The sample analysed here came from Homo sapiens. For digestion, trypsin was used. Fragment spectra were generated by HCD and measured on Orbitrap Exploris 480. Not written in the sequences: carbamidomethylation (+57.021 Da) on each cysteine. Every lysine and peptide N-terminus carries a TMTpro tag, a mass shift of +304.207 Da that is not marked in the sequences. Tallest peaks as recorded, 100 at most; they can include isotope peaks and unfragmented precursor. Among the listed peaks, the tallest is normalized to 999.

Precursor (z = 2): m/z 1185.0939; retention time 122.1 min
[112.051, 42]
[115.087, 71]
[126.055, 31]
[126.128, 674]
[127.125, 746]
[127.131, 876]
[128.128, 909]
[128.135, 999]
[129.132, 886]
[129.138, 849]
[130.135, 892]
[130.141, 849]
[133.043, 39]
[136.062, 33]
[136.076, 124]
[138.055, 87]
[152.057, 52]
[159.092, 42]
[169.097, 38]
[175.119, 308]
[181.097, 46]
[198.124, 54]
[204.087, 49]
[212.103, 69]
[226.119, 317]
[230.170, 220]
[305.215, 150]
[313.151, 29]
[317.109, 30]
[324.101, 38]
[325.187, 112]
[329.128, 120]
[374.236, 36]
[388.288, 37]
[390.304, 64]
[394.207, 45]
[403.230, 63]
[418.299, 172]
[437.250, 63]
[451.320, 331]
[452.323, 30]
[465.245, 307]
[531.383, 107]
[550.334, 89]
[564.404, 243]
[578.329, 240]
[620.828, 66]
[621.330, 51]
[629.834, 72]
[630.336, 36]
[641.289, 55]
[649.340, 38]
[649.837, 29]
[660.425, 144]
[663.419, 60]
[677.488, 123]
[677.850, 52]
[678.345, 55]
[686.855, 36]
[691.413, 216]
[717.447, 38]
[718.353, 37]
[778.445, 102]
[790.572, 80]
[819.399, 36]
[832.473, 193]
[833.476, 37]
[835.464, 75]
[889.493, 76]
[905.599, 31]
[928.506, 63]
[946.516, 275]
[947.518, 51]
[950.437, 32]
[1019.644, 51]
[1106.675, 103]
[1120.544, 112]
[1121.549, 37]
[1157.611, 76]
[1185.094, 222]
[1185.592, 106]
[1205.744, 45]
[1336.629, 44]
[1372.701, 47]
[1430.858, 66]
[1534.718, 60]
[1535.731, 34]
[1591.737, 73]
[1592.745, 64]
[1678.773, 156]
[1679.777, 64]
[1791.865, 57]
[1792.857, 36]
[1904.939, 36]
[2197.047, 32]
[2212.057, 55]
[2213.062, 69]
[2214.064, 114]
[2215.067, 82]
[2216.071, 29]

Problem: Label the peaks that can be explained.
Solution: 126.128 is reporter ion, 127.125 is reporter ion, 127.131 is reporter ion, 128.128 is reporter ion, 128.135 is reporter ion, 129.132 is reporter ion, 129.138 is reporter ion, 130.135 is reporter ion, 130.141 is reporter ion, 133.043 is imm. C(cam), 159.092 is imm. W, 175.119 is y1, 305.215 is tag ion, 403.230 is y3, 437.250 is a1, 465.245 is b1, 550.334 is a2, 578.329 is b2, 663.419 is a3, 691.413 is b3, 718.353 is y5, 778.445 is b4, 819.399 is y6, 835.464 is b5, 950.437 is y7, 1120.544 is y9, 1121.549 is y9 isotope, 1185.094 is parent 2+, 1185.592 is parent 2+ isotope, 1336.629 is y11, 1534.718 is y13, 1535.731 is y13 isotope, 1591.737 is y14, 1592.745 is y14 isotope, 1678.773 is y15, 1679.777 is y15 isotope, 1791.865 is y16, 1792.857 is y16 isotope, 1904.939 is y17

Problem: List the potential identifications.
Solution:
  CLLSGPTSEGLMTWELDR, 99%
Probably mixed in: LLEGDGGPNTGGMGAYCPAPQVSNDLLLK, charge 3, m/z 1184.95; its peaks: 451.320 is y1, 531.383 is b2, 564.404 is y2, 660.425 is b3, 677.488 is y3, 717.447 is b4, 790.572 is y4, 832.473 is b5, 889.493 is b6, 905.599 is y5, 946.516 is b7, 1019.644 is y6, 1106.675 is y7, 1157.611 is b9, 1205.744 is y8, 1372.701 is b12, 1430.858 is y10